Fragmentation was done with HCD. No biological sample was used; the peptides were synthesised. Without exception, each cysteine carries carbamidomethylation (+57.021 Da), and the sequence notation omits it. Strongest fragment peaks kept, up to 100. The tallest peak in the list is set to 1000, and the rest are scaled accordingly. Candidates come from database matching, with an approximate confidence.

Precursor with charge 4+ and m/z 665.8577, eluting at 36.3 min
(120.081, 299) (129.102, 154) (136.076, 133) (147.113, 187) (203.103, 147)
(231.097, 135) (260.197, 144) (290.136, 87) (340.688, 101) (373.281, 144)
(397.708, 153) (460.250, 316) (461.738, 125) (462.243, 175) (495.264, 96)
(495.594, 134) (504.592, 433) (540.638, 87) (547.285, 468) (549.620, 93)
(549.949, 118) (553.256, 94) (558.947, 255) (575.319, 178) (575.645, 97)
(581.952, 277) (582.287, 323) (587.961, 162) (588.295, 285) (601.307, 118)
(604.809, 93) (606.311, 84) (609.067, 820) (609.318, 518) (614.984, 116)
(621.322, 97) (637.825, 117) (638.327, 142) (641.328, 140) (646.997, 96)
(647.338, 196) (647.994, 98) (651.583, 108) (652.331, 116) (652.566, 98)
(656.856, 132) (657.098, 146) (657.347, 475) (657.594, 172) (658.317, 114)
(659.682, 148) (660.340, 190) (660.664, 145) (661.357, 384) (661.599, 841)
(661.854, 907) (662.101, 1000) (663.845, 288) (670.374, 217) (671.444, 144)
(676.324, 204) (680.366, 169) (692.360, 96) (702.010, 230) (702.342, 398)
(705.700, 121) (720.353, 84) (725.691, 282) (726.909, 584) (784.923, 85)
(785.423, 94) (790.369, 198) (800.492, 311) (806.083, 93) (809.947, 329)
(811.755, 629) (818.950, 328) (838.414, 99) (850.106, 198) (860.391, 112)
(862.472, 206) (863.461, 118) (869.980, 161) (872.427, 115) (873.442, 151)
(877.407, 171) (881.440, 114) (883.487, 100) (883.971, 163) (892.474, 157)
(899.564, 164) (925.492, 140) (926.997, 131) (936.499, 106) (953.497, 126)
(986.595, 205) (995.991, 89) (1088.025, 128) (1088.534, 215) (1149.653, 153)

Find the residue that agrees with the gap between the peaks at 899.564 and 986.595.
The gap comes to 87.031. The residue that fits is serine (S), residue mass 87.032.

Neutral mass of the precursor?
2659.402 Da, calculated as (m/z − 1.00728) × 4.

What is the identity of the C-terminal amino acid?
K (lysine).

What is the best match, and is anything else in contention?
ISRWHNQGLPHGQYSVENAILIK
Chance of being right: 0.99

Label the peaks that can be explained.
662.101 = precursor-NH3++++ iso2 | 661.854 = precursor-NH3++++ iso1 | 661.599 = precursor-NH3++++ | 504.592 = b13+++ | 702.342 = b18+++ iso1 | 661.357 = precursor-H2O++++ | 800.492 = y7 | 663.845 = b11++ | 588.295 = b15+++ iso1 | 725.691 = b19+++ | 558.947 = b14+++ | 702.010 = b18+++ | 1088.534 = b19++ iso1 | 986.595 = y9 | 147.113 = y1 | 680.366 = b5 | 899.564 = y8 | 587.961 = b15+++ | 869.980 = y16++ | 129.102 = y1-H2O | 1149.653 = y10 | 397.708 = b6++ | 260.197 = y2 | 373.281 = y3 | 671.444 = y6 | 925.492 = y17-NH3++ | 136.076 = imm Y | 1088.025 = b19++ | 461.738 = b7++ | 872.427 = b15-H2O++ | 881.440 = b15++ | 340.688 = b5++ | 692.360 = b12++ | 785.423 = y14++ iso1 | 784.923 = y14++

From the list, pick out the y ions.
y1, y2, y3, y6, y7, y8, y9, y10, y14 and y16.

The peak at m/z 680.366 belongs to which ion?
The identity of the m/z 680.366 peak is b5: the first 5 residues (ISRWH), charge 1+.

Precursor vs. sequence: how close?
Calc. m/z 665.8569, error +1.3 ppm.

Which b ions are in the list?
b5, b6, b7, b11, b12, b13, b14, b15, b18 and b19.